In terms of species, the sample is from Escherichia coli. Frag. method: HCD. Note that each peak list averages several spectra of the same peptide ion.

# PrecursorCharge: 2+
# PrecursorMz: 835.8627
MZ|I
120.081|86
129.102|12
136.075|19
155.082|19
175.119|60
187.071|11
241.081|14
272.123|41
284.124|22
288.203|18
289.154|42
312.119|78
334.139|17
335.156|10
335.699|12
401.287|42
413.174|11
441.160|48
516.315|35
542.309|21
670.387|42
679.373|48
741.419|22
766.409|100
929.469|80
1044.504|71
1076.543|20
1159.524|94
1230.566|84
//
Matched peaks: 175.119 (y1 +R); 288.203 (y2 +L); 401.287 (y3 +L); 516.315 (y4 +D); 679.373 (y5 +Y); 766.409 (y6 +S); 929.469 (y7 +Y); 1044.504 (y8 +D); 1159.524 (y9 +D); 1230.566 (y10 +A); 241.081 (b2 +Q(pyro)E); 312.119 (b3 +A); 441.160 (b4 +E); 284.124 (a3); 187.071 (internal AD); 272.123 (internal AEA); 136.075 (imm(Y))
What it could be:
1. Q(pyro)EAEADDYSYDLLR 0.99
Formula: C72H103N17O29; Calculated mass: 1669.7108 Da; Bonds covered: 12 of 13; Protein match: Metalloprotease LoiP (loiP, P25894); Position in protein: 188-201; Organism: Escherichia coli; Residues the ladder does not order: Q1-E2